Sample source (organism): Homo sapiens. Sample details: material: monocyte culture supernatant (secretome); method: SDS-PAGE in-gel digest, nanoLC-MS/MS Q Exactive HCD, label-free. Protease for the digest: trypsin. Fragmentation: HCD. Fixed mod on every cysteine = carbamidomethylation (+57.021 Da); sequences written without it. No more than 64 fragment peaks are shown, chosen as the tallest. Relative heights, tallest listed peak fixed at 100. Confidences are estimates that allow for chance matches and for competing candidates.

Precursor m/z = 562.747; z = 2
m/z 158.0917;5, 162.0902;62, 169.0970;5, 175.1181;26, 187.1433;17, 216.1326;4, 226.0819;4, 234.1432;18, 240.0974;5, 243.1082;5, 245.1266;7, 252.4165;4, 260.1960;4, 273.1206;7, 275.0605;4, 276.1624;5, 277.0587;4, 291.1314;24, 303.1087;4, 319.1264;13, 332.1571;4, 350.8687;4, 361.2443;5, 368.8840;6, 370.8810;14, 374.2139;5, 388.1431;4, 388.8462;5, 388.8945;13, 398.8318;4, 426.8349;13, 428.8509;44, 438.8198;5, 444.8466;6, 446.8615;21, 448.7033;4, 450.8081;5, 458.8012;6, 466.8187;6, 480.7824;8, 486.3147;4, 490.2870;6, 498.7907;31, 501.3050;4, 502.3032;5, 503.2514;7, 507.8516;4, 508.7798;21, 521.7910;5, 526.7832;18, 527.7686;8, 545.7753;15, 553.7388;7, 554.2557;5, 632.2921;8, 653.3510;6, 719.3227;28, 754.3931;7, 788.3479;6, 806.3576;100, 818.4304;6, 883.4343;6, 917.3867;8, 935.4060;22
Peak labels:
y1-17 158.0917
a1 162.0902
y1 175.1181
a2 291.1314
b2 319.1264
y3 374.2139
b3-18 388.1431
y4 503.2514
p-18^2+ 553.7388
y5 632.2921
y6 719.3227
y7-18 788.3479
y7 806.3576
y8-18 917.3867
y8 935.4060
ID: [Acetyl]-FESSEEQAR (very strong)
Formula: C46H69N13O20 | Calculated monoisotopic mass: 1123.4782 Da | Explained intensity: 44% | Organism: Homo sapiens